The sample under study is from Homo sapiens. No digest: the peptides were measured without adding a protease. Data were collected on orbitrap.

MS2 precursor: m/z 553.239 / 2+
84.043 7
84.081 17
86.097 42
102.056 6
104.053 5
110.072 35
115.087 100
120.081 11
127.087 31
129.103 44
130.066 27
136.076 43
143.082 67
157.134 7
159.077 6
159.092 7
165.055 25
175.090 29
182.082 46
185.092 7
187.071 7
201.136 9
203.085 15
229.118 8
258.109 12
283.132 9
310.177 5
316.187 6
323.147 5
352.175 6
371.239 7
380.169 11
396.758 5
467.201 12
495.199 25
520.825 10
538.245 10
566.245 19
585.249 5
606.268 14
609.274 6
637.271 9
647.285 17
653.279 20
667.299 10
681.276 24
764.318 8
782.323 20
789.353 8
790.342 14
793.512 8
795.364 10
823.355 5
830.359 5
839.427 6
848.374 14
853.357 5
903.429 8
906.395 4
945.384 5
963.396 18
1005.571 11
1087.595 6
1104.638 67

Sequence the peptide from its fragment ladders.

The neutral mass of the precursor (m/z 553.239, 2+) is 1104.463 Da.

y series, C-terminal residue first, counted from water plus a proton (19.018):
y1 182.082: +163.064 = Y
y2 283.132: +101.050 = T
y4 606.268: +323.136 = a mass that would fit H + W
y? 848.374: +242.106 = a mass that would fit N + Q
y? 963.396: +115.022 = D
The gap from the last y ion to the whole peptide (MH+) is 142.07, which corresponds to maybe A + A

Reading the b ions from the N-terminus, with a proton (1.007) as the start:
b2 143.082: +142.075 = maybe A + A
b3 258.109: +115.027 = D
b? 637.271: +379.162 = residues left unassigned
b? 823.355: +186.084 = W
Beyond the last b ion, up to the whole peptide (MH+, less water): 264.11 = a mass that would fit T + Y

Between the cleavages of b 637.271 and y 606.268, by the precursor mass: 137.06 = H

Together the steps give [142.075]D[242.106]HWTY, with each open stretch written as its mass.

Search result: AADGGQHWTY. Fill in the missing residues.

142.075: AA, 142.074 by calculation
242.106: GGQ, 242.102 by calculation
The peptide's calculated mass is 1104.462 Da.

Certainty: 99%
What each peak is: 115.087: a_2 | 143.082: b_2 | 182.082: y_1 | 136.076: immonium Y | 110.072: immonium H | 963.396: y_8 | 848.374: y_7 | 606.268: y_4 | 258.109: b_3 | 380.169: int. GGQH | 637.271: b_7 | 283.132: y_2 | 84.043: immonium Q-17 | 159.092: immonium W | 609.274: a_7 | 945.384: y_8-18 | 823.355: b_8 | 323.147: int. GQH | 830.359: y_7-18 | 906.395: b_9-18